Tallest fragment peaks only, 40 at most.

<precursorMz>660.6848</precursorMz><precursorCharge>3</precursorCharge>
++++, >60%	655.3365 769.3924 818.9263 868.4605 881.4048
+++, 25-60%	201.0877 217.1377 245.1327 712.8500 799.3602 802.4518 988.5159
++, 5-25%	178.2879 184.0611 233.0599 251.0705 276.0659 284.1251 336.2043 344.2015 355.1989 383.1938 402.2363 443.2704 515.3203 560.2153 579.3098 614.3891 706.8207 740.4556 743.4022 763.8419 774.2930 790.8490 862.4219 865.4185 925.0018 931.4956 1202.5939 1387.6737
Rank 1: MLVVIDPNQDDQPALRR (confidence 0.90)
Modifications: none; Calculated monoisotopic mass: 1979.0258 Da; Share of listed intensity explained: 50%; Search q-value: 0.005; Taxon: Escherichia coli
Fragment matches: 217.14 a2; 245.13 b2; 344.20 b3; 443.27 b4; 579.31 y15³⁺; 655.34 y11²⁺; 712.85 y12²⁺; 740.46 y6; 769.39 y13²⁺; 818.93 y14²⁺; 868.46 y15²⁺; 925.00 y16²⁺

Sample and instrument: Sample species: Escherichia coli. Sample details: fraction: peptide SEC fraction 9. Digestion: trypsin. MS/MS on Orbitrap Fusion Lumos, fragmentation by HCD.